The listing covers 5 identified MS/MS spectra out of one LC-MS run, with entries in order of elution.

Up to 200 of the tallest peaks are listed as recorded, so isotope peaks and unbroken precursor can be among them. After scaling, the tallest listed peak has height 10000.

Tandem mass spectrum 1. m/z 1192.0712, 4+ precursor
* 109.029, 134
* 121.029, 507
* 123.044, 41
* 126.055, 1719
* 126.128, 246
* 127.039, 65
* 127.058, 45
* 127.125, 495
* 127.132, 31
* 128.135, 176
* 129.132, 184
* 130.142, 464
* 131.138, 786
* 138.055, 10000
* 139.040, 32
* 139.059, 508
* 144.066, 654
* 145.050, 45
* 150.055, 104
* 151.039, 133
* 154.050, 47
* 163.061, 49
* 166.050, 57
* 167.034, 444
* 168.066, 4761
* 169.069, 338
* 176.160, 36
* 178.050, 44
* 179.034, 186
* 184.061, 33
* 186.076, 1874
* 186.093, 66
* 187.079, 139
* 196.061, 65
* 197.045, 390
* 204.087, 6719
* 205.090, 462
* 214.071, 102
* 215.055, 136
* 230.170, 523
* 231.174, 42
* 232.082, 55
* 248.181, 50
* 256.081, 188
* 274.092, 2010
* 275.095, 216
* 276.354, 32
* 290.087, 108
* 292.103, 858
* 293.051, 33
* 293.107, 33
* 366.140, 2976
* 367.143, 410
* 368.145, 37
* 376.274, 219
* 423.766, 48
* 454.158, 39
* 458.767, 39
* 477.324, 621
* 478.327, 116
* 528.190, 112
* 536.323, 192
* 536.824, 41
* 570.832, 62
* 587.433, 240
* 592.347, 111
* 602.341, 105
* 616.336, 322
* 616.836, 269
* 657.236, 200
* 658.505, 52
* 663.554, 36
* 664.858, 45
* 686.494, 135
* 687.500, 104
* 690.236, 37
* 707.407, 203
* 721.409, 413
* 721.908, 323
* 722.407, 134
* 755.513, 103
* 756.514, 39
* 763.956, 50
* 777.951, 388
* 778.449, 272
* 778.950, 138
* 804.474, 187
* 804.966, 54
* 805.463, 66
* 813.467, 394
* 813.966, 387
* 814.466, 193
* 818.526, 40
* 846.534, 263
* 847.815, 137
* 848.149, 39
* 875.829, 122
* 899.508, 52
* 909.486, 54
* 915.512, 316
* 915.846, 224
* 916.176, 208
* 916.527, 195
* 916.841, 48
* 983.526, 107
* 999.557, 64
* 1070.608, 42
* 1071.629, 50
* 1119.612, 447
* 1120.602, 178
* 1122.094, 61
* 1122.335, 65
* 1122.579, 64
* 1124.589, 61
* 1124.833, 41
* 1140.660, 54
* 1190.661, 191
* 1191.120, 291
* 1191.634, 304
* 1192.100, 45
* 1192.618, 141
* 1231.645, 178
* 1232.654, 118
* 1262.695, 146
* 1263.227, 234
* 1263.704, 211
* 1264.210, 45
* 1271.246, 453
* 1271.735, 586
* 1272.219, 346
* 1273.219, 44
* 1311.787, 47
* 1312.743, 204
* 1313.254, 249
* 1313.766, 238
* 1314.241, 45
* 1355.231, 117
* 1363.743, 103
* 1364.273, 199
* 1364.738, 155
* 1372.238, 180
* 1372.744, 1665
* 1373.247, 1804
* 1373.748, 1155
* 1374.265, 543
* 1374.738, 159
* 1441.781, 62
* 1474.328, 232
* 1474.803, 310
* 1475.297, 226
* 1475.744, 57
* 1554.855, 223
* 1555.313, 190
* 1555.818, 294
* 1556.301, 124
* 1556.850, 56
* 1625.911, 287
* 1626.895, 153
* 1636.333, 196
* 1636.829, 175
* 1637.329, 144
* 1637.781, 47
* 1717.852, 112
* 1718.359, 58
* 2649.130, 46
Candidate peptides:
- (+229.16)-K(+229.16)VC(+57.02)PQC(+57.02)PLLAPLNDTK(+229.16) with an N-glycan of about 2223 Da, composition not settled, taking the precursor as the M+1 isotope peak (confidence 0.90)
Measured neutral mass: 4764.256 Da
Identified fragments:
126.128 reporter ion
127.125 reporter ion
127.132 reporter ion
128.135 reporter ion
129.132 reporter ion
130.142 reporter ion
131.138 reporter ion
138.055 HexNAc fragment oxonium
139.059 HexNAc fragment oxonium isotope
144.066 HexNAc fragment oxonium
168.066 HexNAc-2H2O oxonium
169.069 HexNAc-2H2O oxonium isotope
186.076 HexNAc-H2O oxonium
187.079 HexNAc-H2O oxonium isotope
204.087 HexNAc oxonium
205.090 HexNAc oxonium isotope
230.170 whole tag
231.174 whole tag isotope
366.140 HexHexNAc oxonium
367.143 HexHexNAc oxonium isotope
368.145 HexHexNAc oxonium 2nd isotope
376.274 y1
477.324 y2
478.327 y2 isotope
528.190 Hex2HexNAc oxonium
536.323 b5²⁺
536.824 b5²⁺ isotope
587.433 b1
592.347 y3
616.336 b6²⁺
616.836 b6²⁺ isotope
686.494 b2
687.500 b2 isotope
721.409 b8²⁺
721.908 b8²⁺ isotope
722.407 b8²⁺ 2nd isotope
777.951 b9²⁺
778.449 b9²⁺ isotope
778.950 b9²⁺ 2nd isotope
804.474 b10-H2O²⁺
813.467 b10²⁺
813.966 b10²⁺ isotope
814.466 b10²⁺ 2nd isotope
846.534 b3
847.815 Y0³⁺
848.149 Y0³⁺ isotope
915.512 Y1³⁺
915.846 Y1³⁺ isotope
916.176 Y1³⁺ 2nd isotope
916.527 y6
1231.645 b6
1232.654 b6 isotope
1271.246 Y0²⁺
1372.744 Y1²⁺
1373.247 Y1²⁺ isotope
1373.748 Y1²⁺ 2nd isotope
1474.328 Y2²⁺
1555.313 Y3²⁺
1555.818 Y3²⁺ isotope
1625.911 b10
1636.333 Y4²⁺
1636.829 Y4²⁺ isotope
1637.329 Y4²⁺ 2nd isotope

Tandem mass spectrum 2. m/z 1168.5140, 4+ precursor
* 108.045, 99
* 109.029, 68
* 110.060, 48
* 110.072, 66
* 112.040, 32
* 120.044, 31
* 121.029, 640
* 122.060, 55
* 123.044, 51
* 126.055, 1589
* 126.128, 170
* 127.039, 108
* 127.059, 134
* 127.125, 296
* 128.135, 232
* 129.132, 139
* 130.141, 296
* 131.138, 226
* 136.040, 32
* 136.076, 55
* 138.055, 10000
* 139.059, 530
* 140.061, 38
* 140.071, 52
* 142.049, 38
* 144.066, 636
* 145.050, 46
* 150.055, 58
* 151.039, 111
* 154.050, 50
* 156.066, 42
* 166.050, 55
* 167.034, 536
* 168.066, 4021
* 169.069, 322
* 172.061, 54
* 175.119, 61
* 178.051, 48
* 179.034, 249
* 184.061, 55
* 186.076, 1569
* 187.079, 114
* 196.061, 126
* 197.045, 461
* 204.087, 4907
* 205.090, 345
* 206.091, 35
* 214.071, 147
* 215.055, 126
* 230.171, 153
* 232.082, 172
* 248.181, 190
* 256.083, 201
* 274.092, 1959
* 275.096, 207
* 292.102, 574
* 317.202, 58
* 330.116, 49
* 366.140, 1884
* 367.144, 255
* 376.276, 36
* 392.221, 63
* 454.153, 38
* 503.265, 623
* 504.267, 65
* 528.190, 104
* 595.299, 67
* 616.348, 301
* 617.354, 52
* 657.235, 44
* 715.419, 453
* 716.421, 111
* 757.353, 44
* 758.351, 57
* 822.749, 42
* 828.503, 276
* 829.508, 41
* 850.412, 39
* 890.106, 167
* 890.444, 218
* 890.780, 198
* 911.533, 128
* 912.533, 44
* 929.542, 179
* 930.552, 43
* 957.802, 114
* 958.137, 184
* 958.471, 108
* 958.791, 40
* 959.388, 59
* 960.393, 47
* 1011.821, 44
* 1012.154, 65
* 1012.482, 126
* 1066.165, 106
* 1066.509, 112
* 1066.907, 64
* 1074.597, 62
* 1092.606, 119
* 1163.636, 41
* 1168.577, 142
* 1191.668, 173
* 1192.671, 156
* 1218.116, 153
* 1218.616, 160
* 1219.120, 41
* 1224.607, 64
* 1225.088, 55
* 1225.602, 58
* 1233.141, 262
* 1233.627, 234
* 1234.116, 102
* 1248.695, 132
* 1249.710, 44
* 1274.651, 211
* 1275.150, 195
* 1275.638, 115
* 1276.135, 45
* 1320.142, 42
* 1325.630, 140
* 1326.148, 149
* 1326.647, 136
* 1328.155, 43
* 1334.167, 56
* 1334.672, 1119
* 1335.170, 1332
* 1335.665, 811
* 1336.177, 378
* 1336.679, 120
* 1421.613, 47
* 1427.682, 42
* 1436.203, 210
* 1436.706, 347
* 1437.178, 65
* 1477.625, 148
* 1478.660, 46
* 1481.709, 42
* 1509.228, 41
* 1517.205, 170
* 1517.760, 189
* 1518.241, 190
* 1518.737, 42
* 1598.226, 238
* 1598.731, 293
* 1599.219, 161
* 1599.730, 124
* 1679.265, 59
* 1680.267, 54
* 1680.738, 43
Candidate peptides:
- (+229.16)-SADLVLTYVGPQHVGN(+2204.77)YSC(+57.02)R at M+1 (confidence 0.90)
Elemental formula: C189[13C]4H306N35[15N]O94S
Measured neutral mass: 4670.027 Da (M+1 peak)
Order taken from the database: S1-D3, P11-R20
Identified fragments:
126.128 reporter ion
127.125 reporter ion
128.135 reporter ion
129.132 reporter ion
130.141 reporter ion
131.138 reporter ion
138.055 HexNAc fragment oxonium
139.059 HexNAc fragment oxonium isotope
140.061 HexNAc fragment oxonium 2nd isotope
144.066 HexNAc fragment oxonium
168.066 HexNAc-2H2O oxonium
169.069 HexNAc-2H2O oxonium isotope
186.076 HexNAc-H2O oxonium
187.079 HexNAc-H2O oxonium isotope
204.087 HexNAc oxonium
205.090 HexNAc oxonium isotope
206.091 HexNAc oxonium 2nd isotope
230.171 whole tag
274.092 NeuAc-H2O oxonium
275.096 NeuAc-H2O oxonium isotope
292.102 NeuAc oxonium
366.140 HexHexNAc oxonium
367.144 HexHexNAc oxonium isotope
503.265 b3
504.267 b3 isotope
528.190 Hex2HexNAc oxonium
616.348 b4
617.354 b4 isotope
715.419 b5
716.421 b5 isotope
828.503 b6
829.508 b6 isotope
890.106 Y1³⁺
890.444 Y1³⁺ isotope
890.780 Y1³⁺ 2nd isotope
911.533 b7-H2O
912.533 b7-H2O isotope
929.542 b7
930.552 b7 isotope
957.802 Y2³⁺
958.137 Y2³⁺ isotope
958.471 Y2³⁺ 2nd isotope
1092.606 b8
1191.668 b9
1192.671 b9 isotope
1233.141 Y0²⁺
1248.695 b10
1334.672 Y1²⁺
1335.170 Y1²⁺ isotope
1335.665 Y1²⁺ 2nd isotope
1336.177 Y1²⁺ 3rd isotope
1436.203 Y2²⁺
1436.706 Y2²⁺ isotope
1517.205 Y3²⁺
1598.226 Y4²⁺
1598.731 Y4²⁺ isotope
1599.219 Y4²⁺ 2nd isotope
1599.730 Y4²⁺ 3rd isotope

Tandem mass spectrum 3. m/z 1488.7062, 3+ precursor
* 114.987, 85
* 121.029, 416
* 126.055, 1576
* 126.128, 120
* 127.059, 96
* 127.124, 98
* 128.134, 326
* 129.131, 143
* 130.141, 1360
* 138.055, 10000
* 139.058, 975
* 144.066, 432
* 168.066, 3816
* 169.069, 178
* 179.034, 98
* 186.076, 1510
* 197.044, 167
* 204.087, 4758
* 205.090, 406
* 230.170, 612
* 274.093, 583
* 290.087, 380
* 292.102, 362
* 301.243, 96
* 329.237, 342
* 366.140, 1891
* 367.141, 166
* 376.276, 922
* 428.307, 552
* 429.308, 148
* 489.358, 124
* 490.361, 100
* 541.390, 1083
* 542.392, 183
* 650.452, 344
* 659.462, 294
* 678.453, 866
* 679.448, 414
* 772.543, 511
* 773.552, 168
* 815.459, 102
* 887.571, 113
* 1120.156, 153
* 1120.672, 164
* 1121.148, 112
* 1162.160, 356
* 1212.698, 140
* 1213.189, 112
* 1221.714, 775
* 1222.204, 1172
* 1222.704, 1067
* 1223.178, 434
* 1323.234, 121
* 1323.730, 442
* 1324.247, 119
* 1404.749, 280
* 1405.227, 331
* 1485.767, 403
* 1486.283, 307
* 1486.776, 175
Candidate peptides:
- (+229.16)-VVLHPNYSNVDIGLIK(+229.16) plus an N-glycan near 2223 Da; its composition is open, taking the precursor as the M+2 isotope peak (confidence 0.90)
Measured neutral mass: 4463.097 Da
Identified fragments:
126.128 reporter ion
127.124 reporter ion
128.134 reporter ion
129.131 reporter ion
130.141 reporter ion
138.055 HexNAc fragment oxonium
139.058 HexNAc fragment oxonium isotope
144.066 HexNAc fragment oxonium
168.066 HexNAc-2H2O oxonium
169.069 HexNAc-2H2O oxonium isotope
186.076 HexNAc-H2O oxonium
204.087 HexNAc oxonium
205.090 HexNAc oxonium isotope
230.170 whole tag
329.237 b1
366.140 HexHexNAc oxonium
367.141 HexHexNAc oxonium isotope
376.276 y1
428.307 b2
429.308 b2 isotope
489.358 y2
541.390 b3
542.392 b3 isotope
650.452 a4
659.462 y4
678.453 b4
772.543 y5
773.552 y5 isotope
887.571 y6
1120.156 Y0²⁺
1221.714 Y1²⁺
1323.234 Y2²⁺

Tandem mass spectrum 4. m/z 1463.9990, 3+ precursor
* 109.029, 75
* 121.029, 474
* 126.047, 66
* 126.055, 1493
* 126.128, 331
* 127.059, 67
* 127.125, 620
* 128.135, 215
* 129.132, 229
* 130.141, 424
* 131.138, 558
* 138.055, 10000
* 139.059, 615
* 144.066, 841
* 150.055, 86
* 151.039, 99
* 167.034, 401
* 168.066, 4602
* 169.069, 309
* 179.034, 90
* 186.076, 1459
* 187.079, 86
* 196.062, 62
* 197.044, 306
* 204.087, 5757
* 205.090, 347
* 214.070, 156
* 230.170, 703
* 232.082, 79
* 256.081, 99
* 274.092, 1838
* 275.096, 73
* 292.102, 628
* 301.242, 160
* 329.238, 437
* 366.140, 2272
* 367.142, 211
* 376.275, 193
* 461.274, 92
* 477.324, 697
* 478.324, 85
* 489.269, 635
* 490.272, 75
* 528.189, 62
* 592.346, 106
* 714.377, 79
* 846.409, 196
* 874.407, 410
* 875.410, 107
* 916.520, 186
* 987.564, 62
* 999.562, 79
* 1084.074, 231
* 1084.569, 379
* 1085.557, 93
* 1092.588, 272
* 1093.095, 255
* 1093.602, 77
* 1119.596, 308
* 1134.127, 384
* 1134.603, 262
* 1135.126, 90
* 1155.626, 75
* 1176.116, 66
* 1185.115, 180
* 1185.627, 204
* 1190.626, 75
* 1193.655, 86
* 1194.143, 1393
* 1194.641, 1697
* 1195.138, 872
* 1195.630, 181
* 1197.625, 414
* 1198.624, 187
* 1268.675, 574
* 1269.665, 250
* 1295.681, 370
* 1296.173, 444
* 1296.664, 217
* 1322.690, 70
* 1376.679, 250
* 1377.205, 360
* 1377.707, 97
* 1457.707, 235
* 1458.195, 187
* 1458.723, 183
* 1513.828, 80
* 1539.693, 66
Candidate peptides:
- (+229.16)-VC(+57.02)PQC(+57.02)PLLAPLN(+2204.77)DTK(+229.16) at M+1 (confidence 0.90)
Elemental formula: C174[13C]8H300N28[15N]2O88S2
Measured neutral mass: 4388.975 Da (M+1 peak)
Order taken from the database: P3-C5, P6-L7, P10-N12
Identified fragments:
126.128 reporter ion
127.125 reporter ion
128.135 reporter ion
129.132 reporter ion
130.141 reporter ion
131.138 reporter ion
138.055 HexNAc fragment oxonium
139.059 HexNAc fragment oxonium isotope
144.066 HexNAc fragment oxonium
168.066 HexNAc-2H2O oxonium
169.069 HexNAc-2H2O oxonium isotope
186.076 HexNAc-H2O oxonium
187.079 HexNAc-H2O oxonium isotope
204.087 HexNAc oxonium
205.090 HexNAc oxonium isotope
230.170 whole tag
274.092 NeuAc-H2O oxonium
275.096 NeuAc-H2O oxonium isotope
292.102 NeuAc oxonium
301.242 a1
329.238 b1
366.140 HexHexNAc oxonium
367.142 HexHexNAc oxonium isotope
376.275 y1
477.324 y2
478.324 y2 isotope
489.269 b2
490.272 b2 isotope
592.346 y3
846.409 a5
874.407 b5
875.410 b5 isotope
916.520 y6
1084.569 b7
1092.588 Y0²⁺
1093.095 Y0²⁺ isotope
1093.602 Y0²⁺ 2nd isotope
1194.143 Y1²⁺
1194.641 Y1²⁺ isotope
1195.138 Y1²⁺ 2nd isotope
1195.630 Y1²⁺ 3rd isotope
1197.625 b8
1198.624 b8 isotope
1268.675 b9
1295.681 Y2²⁺
1296.173 Y2²⁺ isotope
1296.664 Y2²⁺ 2nd isotope
1376.679 Y3²⁺
1457.707 Y4²⁺

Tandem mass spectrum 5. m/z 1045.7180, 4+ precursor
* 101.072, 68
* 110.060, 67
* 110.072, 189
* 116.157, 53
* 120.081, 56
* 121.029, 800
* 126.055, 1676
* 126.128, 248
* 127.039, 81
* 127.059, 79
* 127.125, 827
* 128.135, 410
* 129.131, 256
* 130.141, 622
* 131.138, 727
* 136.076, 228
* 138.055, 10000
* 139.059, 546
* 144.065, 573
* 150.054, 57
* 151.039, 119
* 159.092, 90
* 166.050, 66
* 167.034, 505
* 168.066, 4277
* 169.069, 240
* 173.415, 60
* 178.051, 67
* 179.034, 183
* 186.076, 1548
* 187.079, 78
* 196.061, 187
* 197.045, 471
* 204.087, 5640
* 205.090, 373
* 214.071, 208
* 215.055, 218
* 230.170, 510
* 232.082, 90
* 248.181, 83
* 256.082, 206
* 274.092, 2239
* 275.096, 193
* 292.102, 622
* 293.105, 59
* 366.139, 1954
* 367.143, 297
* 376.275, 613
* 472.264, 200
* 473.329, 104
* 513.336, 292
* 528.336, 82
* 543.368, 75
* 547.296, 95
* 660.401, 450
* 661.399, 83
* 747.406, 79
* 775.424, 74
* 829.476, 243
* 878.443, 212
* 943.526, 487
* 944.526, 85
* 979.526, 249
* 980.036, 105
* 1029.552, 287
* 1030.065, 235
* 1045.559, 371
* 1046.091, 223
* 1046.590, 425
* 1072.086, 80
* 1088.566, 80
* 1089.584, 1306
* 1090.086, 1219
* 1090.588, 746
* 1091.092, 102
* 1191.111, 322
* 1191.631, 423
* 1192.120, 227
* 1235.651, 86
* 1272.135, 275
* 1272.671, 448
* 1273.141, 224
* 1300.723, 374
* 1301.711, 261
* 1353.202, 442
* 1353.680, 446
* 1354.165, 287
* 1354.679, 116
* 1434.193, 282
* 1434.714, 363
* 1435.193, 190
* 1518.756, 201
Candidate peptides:
- (+229.16)-N(+2204.77)LSMPLFPADFHK(+229.16) (confidence 0.90)
Elemental formula: C171[13C]8H281N25[15N]2O83S
Error: -2.4 ppm
Measured neutral mass: 4178.843 Da
Order taken from the database: N1-M4, P5-F7, P8-D10
Identified fragments:
110.072 Imm-H
126.128 reporter ion
127.125 reporter ion
128.135 reporter ion
129.131 reporter ion
130.141 reporter ion
131.138 reporter ion
138.055 HexNAc fragment oxonium
139.059 HexNAc fragment oxonium isotope
144.065 HexNAc fragment oxonium
168.066 HexNAc-2H2O oxonium
169.069 HexNAc-2H2O oxonium isotope
186.076 HexNAc-H2O oxonium
187.079 HexNAc-H2O oxonium isotope
204.087 HexNAc oxonium
205.090 HexNAc oxonium isotope
230.170 whole tag
274.092 NeuAc-H2O oxonium
275.096 NeuAc-H2O oxonium isotope
292.102 NeuAc oxonium
293.105 NeuAc oxonium isotope
366.139 HexHexNAc oxonium
367.143 HexHexNAc oxonium isotope
376.275 y1
472.264 y6²⁺
513.336 y2
660.401 y3
661.399 y3 isotope
943.526 y6
944.526 y6 isotope
1089.584 Y1²⁺
1090.086 Y1²⁺ isotope
1090.588 Y1²⁺ 2nd isotope
1091.092 Y1²⁺ 3rd isotope
1300.723 y9
1434.193 Y5²⁺

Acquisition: Species: Felis catus. The study looks for serum protein biomarkers of feline primary cardiomyopathy with congestive heart failure. Serum from cats with cardiomyopathy and congestive heart failure, cats with asymptomatic cardiomyopathy and healthy cats was compared by TMT-based quantitative proteomics. Each run is a TMT sixplex pool of five samples plus a pooled internal standard. Recorded for this sample: material: serum. Digestion was done with trypsin. The instrument in this experiment was Q Exactive.